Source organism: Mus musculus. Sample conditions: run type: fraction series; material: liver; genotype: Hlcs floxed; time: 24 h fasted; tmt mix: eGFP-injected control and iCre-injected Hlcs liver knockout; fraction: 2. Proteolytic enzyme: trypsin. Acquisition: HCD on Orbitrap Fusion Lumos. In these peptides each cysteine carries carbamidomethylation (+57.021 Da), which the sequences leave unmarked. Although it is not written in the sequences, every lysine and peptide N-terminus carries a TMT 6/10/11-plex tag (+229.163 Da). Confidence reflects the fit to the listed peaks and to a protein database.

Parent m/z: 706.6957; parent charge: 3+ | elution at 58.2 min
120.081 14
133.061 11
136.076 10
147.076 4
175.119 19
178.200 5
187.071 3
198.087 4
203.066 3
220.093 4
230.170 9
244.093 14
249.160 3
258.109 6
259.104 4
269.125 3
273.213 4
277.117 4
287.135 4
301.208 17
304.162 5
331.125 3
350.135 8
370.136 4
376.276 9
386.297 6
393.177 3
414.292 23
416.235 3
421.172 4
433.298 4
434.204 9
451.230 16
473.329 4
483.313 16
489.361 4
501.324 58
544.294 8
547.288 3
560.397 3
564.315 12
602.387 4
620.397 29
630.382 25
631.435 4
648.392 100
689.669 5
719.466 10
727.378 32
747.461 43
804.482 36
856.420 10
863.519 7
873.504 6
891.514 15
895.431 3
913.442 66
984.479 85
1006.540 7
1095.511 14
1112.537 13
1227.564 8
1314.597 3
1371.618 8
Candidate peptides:
1. AISFVGSN(deam)QAGEYIFER (confident)
Mods: deamidation on N8
Formula: C93[13C]4H145N22[15N]O30
Error: +1.0 ppm
Intensity explained: 90%
Bonds covered: 16 of 16
Taxon: Mus musculus
Precursor neutral mass: 2117.065 Da
Order not fixed by the main ion series: none
Fragment ions:
175.12 y1
304.16 y2
451.23 y3
564.32 y4
727.38 y5
856.42 y6
913.44 y7
984.48 y8
1112.54 y9
1227.56 y10
1314.60 y11
1371.62 y12
301.21 b1
414.29 b2
501.32 b3
648.39 b4
747.46 b5
804.48 b6
891.51 b7
1006.54 b8
287.14 y2-NH3
434.20 y3-NH3
547.29 y4-NH3
895.43 y7-H2O
1095.51 y9-NH3
483.31 b3-H2O
630.38 b4-H2O
873.50 b7-H2O
273.21 a1
386.30 a2
473.33 a3
620.40 a4
719.47 a5
863.52 a7
187.07 int GE
203.07 int SN(deam)
244.09 int N(deam)Q
258.11 int AGE
277.12 int FE
331.13 int SN(deam)Q
350.14 int GEY
421.17 int AGEY
120.08 imm. F
136.08 imm. Y
230.17 cleaved tag